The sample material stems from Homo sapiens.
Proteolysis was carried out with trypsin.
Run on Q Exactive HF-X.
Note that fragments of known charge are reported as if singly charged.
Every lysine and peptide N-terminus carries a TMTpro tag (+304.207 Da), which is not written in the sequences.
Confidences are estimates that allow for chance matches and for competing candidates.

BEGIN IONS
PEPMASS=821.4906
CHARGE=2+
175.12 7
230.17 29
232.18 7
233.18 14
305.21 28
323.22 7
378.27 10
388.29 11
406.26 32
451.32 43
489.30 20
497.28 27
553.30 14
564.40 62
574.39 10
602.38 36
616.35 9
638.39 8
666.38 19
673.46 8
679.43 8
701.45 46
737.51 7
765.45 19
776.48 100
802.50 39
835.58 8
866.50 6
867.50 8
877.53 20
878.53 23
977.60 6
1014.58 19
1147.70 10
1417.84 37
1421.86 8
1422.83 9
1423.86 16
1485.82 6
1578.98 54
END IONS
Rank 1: TM(ox)LVTPDLK (confidence 0.99)
Formula: C61[13C]14H130N12[15N]4O21S
Mass error: -0.1 ppm
Share of listed intensity explained: 62%
Bond coverage: 8 of 8
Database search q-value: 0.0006
Measured neutral mass: 1640.967 Da
Cleavage: one end was not made by the enzyme
Residues the ladder does not order: none
Explained peaks: 305.21 intact tag, 378.27 a1, 406.26 b1, 451.32 y1, 489.30 b2-CH4SO, 553.30 b2, 564.40 y2, 602.38 b3-CH4SO, 638.39 a3, 666.38 b3, 679.43 y3, 701.45 b4-CH4SO, 765.45 b4, 776.48 y4, 802.50 b5-CH4SO, 866.50 b5, 877.53 y5, 1014.58 b7-CH4SO